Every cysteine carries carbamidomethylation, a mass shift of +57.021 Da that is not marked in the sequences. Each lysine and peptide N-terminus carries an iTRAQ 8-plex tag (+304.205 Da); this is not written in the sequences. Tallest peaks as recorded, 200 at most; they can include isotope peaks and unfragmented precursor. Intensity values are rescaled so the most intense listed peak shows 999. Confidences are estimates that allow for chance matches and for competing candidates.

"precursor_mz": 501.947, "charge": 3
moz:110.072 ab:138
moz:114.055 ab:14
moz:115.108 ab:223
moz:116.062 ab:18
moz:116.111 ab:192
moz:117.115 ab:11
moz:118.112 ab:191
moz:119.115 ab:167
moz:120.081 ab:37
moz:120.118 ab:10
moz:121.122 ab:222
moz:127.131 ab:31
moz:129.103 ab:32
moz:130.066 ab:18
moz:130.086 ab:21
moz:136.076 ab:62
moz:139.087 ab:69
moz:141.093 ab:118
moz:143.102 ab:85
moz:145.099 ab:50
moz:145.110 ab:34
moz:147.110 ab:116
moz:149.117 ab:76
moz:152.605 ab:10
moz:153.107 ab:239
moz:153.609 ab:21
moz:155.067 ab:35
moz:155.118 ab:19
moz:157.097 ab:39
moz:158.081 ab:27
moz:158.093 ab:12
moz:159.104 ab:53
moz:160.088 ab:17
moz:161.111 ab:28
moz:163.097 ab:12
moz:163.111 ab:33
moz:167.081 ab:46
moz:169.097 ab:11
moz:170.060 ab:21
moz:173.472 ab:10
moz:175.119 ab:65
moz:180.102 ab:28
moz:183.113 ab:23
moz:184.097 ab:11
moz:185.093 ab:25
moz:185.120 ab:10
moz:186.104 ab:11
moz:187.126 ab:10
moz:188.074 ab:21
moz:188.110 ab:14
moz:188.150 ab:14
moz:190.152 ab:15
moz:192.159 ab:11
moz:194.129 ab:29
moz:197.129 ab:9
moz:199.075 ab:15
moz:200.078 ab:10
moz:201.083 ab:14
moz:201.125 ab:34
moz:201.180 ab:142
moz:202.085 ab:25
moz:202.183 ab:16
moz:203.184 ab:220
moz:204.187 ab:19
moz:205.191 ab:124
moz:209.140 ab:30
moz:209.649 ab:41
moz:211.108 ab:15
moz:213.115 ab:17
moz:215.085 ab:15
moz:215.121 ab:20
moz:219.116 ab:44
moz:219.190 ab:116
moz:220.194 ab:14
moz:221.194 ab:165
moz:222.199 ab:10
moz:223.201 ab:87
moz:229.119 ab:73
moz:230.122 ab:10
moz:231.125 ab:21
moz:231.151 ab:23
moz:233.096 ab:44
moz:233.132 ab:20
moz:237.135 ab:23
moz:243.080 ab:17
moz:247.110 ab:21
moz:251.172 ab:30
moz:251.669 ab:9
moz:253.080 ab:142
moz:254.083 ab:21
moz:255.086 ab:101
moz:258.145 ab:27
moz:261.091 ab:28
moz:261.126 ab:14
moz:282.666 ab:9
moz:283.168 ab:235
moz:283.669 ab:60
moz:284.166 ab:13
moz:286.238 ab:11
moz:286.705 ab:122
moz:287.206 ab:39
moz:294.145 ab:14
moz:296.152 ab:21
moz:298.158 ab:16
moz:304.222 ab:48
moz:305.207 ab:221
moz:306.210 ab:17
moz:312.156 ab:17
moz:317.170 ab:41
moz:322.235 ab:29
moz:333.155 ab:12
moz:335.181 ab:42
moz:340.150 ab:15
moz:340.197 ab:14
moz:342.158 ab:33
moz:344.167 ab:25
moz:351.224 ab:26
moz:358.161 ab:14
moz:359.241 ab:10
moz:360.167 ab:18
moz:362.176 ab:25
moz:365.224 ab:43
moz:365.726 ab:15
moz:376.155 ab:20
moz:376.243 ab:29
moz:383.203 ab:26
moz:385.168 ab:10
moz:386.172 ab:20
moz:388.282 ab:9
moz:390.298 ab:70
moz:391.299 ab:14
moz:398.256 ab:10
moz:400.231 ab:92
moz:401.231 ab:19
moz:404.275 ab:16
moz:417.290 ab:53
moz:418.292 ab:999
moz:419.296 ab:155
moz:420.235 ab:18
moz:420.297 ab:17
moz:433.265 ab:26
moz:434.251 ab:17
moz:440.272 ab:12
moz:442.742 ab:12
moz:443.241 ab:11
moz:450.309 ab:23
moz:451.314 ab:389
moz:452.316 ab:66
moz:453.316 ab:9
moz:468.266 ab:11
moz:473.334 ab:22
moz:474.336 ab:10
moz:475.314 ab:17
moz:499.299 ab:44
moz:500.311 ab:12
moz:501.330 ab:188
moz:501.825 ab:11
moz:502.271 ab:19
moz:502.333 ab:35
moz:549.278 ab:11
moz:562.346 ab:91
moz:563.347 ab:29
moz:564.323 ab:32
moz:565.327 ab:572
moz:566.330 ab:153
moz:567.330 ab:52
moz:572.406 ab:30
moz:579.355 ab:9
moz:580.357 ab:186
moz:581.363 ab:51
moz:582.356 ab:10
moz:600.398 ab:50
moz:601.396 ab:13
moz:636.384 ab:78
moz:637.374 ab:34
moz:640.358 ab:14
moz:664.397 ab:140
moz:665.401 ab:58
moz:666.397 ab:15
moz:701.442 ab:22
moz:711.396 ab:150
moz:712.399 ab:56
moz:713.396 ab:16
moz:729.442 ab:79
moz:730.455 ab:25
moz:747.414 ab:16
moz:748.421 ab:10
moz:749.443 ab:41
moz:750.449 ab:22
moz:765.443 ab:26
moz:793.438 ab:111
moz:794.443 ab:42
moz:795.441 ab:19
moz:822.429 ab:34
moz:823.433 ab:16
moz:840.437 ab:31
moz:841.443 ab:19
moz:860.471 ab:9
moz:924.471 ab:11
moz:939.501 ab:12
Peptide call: LM(ox)VEMEK
ID confidence: 99%
PTMs: oxidation on M2
Molecular formula: C51[13C]14H114N14[15N]2O19S2
Calculated mass: 1502.8298 Da
Order taken from the database: none
Fragment assignments:
451.31: y1+
580.36: y2+
711.40: y3+
840.44: y4+
939.50: y5+
418.29: b1+
565.33: b2+
664.40: b3+
793.44: b4+
924.47: b5+
562.35: y2-H2O+
822.43: y4-H2O+
501.33: b2-CH4SO+
600.40: b3-CH4SO+
729.44: b4-CH4SO+
390.30: a1+
765.44: a4+
305.21: tag ion
115.11: tag reporter
116.11: tag reporter
117.12: tag reporter
118.11: tag reporter
119.12: tag reporter
120.12: tag reporter
121.12: tag reporter
306.21: tag ion M+1
391.30: a1+ M+1
419.30: b1+ M+1
420.30: b1+ M+2
452.32: y1+ M+1
453.32: y1+ M+2
502.33: b2-CH4SO+ M+1
563.35: y2-H2O+ M+1
566.33: b2+ M+1
567.33: b2+ M+2
581.36: y2+ M+1
665.40: b3+ M+1
712.40: y3+ M+1
713.40: y3+ M+2
794.44: b4+ M+1
795.44: b4+ M+2
823.43: y4-H2O+ M+1
841.44: y4+ M+1

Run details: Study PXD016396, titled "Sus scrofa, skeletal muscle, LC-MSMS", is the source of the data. The specimen is from Sus scrofa domesticus. Experimental condition: run type: fraction series; strain: Duroc x Landrace x Large White crossbred; material: longissimus dorsi skeletal muscle; multiplexed diets: control (1.31% lysine), lysine deficiency (0.83% lysine), lysine rescue, pooled reference; fraction: 10. Protein cleavage by trypsin. Peptides were fragmented with HCD and the spectra were recorded on Orbitrap Fusion.